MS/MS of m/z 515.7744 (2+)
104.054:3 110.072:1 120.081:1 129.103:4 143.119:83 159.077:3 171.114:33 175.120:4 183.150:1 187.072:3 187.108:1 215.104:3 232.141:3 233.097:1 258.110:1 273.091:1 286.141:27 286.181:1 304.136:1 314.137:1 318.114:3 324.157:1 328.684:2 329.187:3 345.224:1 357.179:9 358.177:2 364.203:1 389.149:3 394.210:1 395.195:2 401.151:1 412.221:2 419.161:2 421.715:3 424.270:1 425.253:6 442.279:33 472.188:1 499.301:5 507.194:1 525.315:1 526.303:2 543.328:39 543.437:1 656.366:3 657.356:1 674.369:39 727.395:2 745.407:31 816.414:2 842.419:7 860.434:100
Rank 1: AVDAMTPIGR
Probability: 99%
Mods: none
Chemical formula: C43H75N13O14S
Calculated mass: 1029.5277 Da
Precursor error: +6.3 ppm
Neutral mass: 1029.534 Da
Fragment assignments:
m/z 175.120: y1
m/z 232.141: y2
m/z 345.224: y3
m/z 442.279: y4
m/z 543.328: y5
m/z 674.369: y6
m/z 745.407: y7
m/z 860.434: y8
m/z 171.114: b2
m/z 286.141: b3
m/z 357.179: b4
m/z 424.270: y4-H2O
m/z 425.253: y4-NH3
m/z 525.315: y5-H2O
m/z 526.303: y5-NH3
m/z 328.684: y6-H2O(2+)
m/z 727.395: y7-H2O
m/z 364.203: y7-H2O(2+)
m/z 842.419: y8-H2O
m/z 421.715: y8-H2O(2+)
m/z 143.119: a2
m/z 159.077: int DA-CO
m/z 187.072: int DA
m/z 187.108: int VD-CO
m/z 215.104: int VD
m/z 233.097: int MT
m/z 304.136: int AMT
m/z 318.114: int DAM
m/z 419.161: int DAMT
m/z 104.054: immonium M

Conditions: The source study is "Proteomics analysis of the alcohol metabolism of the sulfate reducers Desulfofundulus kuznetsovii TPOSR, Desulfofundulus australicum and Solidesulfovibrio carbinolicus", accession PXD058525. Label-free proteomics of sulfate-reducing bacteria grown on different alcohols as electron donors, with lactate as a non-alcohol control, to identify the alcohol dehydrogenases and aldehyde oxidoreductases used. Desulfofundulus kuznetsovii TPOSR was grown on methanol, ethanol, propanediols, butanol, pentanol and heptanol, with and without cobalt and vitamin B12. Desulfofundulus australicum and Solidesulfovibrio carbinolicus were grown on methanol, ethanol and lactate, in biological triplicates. Conditions of this sample: material: cells; genotype: wild type; treatment: electron donor: methanol; dose: 20 mM; medium: sulfate basal medium with cobalt and vitamin B12; time: mid-exponential phase. Proteins were subjected to digestion with trypsin. The instrument was Orbitrap Exploris 480, and the fragmentation method was HCD.